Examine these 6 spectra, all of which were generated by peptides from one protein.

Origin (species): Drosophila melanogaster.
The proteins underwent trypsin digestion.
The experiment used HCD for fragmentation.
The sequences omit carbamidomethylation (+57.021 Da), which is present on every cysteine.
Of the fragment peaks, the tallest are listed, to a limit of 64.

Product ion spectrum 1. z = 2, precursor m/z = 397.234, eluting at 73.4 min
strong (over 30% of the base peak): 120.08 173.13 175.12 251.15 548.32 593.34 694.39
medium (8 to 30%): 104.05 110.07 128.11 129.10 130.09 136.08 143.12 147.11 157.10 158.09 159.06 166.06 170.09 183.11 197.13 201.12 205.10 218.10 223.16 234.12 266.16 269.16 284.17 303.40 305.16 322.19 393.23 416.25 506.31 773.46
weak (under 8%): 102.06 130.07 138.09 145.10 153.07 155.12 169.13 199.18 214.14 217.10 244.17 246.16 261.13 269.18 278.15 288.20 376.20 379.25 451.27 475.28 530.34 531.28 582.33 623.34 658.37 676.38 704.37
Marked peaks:
imm(F): 120.08
y(1)-NH3+: 158.09
a(2)+: 173.13
y(1)+: 175.12
b(2)-H2O+: 183.11
b(2)+: 201.12
y(2)-NH3+: 305.16
y(2)+: 322.19
y(3)-NH3+: 376.20
y(3)+: 393.23
y(4)+: 506.31
y(5)+: 593.34
y(6)-H2O+: 676.38
y(6)+: 694.39
Top candidate: VTSLAFR
How sure: secure

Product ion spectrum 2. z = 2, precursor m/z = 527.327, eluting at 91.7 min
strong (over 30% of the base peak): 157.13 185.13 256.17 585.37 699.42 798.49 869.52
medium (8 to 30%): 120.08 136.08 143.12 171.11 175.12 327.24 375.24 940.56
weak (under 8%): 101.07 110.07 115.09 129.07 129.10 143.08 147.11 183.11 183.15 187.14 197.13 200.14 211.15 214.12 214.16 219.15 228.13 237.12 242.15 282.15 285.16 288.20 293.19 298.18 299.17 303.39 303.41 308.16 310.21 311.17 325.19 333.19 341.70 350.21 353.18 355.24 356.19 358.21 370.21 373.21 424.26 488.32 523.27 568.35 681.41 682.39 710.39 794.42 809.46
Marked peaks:
int. AA-CO: 115.09
int. AA: 143.08
int. AV-CO: 143.12
a(2)+: 157.13
int. AV: 171.11
y(1)+: 175.12
int. PI-CO: 183.15
b(2)+: 185.13
int. PI: 211.15
int. VN: 214.12
int. AAV: 242.15
b(3)+: 256.17
int. AVN: 285.16
y(2)+: 288.20
y(5)++: 293.19
int. PIS: 298.18
int. VNP: 311.17
int. NPI: 325.19
a(4)+: 327.24
y(6)-NH3++: 341.70
y(6)++: 350.21
b(4)+: 355.24
int. AAVN: 356.19
y(3)-NH3+: 358.21
y(3)+: 375.24
int. VNPI: 424.26
y(4)+: 488.32
y(5)-NH3+: 568.35
y(5)+: 585.37
y(6)-H2O+: 681.41
y(6)-NH3+: 682.39
y(6)+: 699.42
y(7)+: 798.49
y(8)+: 869.52
y(9)+: 940.56
Top candidate: LAAVNPISIR
How sure: secure

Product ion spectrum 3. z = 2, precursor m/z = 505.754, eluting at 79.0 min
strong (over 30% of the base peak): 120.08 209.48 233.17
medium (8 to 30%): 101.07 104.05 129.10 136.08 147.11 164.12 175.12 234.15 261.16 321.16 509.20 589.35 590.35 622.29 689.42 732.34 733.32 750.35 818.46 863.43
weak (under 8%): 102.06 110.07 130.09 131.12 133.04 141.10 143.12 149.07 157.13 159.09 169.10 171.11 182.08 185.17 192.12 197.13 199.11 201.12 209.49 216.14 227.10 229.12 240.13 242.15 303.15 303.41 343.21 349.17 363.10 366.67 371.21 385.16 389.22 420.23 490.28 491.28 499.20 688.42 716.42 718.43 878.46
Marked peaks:
imm(Q): 101.07
imm(F): 120.08
y(1)-H2O+: 129.10
y(1)-NH3+: 130.09
imm(C(cam)): 133.04
y(1)+: 147.11
y(2)-H2O+: 216.14
a(2)+: 233.17
y(2)+: 234.15
int. LQ: 242.15
b(2)+: 261.16
y(3)+: 349.17
int. CDS: 363.10
y(6)-H2O++: 366.67
b(3)-H2O+: 371.21
b(3)+: 389.22
y(4)+: 509.20
y(5)+: 622.29
y(6)-H2O+: 732.34
y(6)-NH3+: 733.32
y(6)+: 750.35
y(7)+: 863.43
Top candidate: FLQLCDSK
How sure: secure

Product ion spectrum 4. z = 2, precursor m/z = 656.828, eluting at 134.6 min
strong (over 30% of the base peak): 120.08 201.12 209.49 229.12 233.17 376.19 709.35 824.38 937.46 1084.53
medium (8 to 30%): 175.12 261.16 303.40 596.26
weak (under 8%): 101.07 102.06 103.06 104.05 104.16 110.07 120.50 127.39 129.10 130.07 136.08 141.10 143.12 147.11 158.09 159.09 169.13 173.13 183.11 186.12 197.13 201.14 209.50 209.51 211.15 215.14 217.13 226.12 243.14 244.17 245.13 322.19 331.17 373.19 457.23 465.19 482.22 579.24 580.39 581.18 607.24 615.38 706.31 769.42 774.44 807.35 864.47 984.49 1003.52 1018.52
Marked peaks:
imm(F): 120.08
y(1)-NH3+: 158.09
y(1)+: 175.12
a(2)+: 201.12
b(2)+: 229.12
int. IF-CO: 233.17
int. IF: 261.16
y(2)+: 322.19
b(3)+: 376.19
y(3)-NH3+: 465.19
y(3)+: 482.22
y(4)-NH3+: 579.24
y(4)+: 596.26
y(5)+: 709.35
y(6)-NH3+: 807.35
y(6)+: 824.38
y(7)+: 937.46
y(8)+: 1084.53
Top candidate: DIFIDLNCFR
How sure: secure

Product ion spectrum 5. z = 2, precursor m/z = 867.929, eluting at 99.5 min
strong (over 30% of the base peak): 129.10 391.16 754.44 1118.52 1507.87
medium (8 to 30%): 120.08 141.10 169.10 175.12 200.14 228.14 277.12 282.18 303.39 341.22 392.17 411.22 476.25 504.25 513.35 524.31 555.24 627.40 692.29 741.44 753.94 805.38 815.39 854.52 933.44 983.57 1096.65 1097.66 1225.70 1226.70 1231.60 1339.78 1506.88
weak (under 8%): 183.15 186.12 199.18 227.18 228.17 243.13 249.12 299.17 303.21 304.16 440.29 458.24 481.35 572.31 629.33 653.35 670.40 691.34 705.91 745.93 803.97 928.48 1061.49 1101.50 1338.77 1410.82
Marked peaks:
imm(F): 120.08
y(1)+: 175.12
a(2)+: 249.12
b(2)+: 277.12
int. IGQ: 299.17
int. NLI: 341.22
b(3)+: 391.16
y(3)+: 392.17
a(4)+: 476.25
b(4)+: 504.25
y(4)+: 555.24
y(5)+: 692.29
y(6)+: 805.38
y(7)+: 933.44
y(9)-NH3+: 1101.50
y(9)+: 1118.52
y(10)+: 1231.60
Top candidate: FENLIGQQLHYCGR
How sure: secure
Likely interfering peptide: KVPALELELNNPIKR, charge 2, m/z 867.52; its peaks: b(2)+ 228.17, y(2)+ 303.21, y(4)+ 513.35, y(5)+ 627.40, y(6)+ 741.44, y(7)+ 854.52, y(8)+ 983.57, y(9)+ 1096.65, y(10)+ 1225.70, y(11)+ 1338.77, y(13)+ 1506.88

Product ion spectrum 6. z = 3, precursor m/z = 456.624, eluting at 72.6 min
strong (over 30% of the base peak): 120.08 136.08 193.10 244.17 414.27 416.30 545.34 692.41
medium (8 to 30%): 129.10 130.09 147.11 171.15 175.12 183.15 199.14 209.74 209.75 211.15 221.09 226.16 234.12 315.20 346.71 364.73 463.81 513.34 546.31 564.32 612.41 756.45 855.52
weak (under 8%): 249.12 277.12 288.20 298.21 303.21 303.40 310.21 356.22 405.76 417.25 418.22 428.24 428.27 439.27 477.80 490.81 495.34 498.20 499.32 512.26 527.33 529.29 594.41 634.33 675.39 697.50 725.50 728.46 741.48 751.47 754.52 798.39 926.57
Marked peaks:
imm(F): 120.08
y(1)-H2O+: 129.10
y(1)-NH3+: 130.09
y(1)+: 147.11
y(2)-H2O+: 226.16
a(2)+: 234.12
y(2)+: 244.17
int. VVV: 298.21
int. PLV: 310.21
y(3)+: 315.20
y(4)+: 414.27
b(3)+: 418.22
b(8)++: 477.80
int. RKPL: 495.34
y(5)+: 513.34
b(9)++: 527.33
b(4)-NH3+: 529.29
y(6)+: 612.41
y(7)+: 725.50
a(6)+: 728.46
b(6)+: 756.45
b(7)+: 855.52
Top candidate: NFRKPLVVVAPK
How sure: secure

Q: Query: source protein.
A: Probable 2-oxoadipate dehydrogenase complex component E1 homolog (Oadh, Q9VA02).

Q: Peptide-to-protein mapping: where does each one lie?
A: LAAVNPISIR (70-79), VTSLAFR (408-414), DIFIDLNCFR (422-431), FLQLCDSK (717-724), NFRKPLVVVAPK (757-768), FENLIGQQLHYCGR (878-891).

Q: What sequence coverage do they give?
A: The peptides include 61 of the 919 residues of the protein (7%).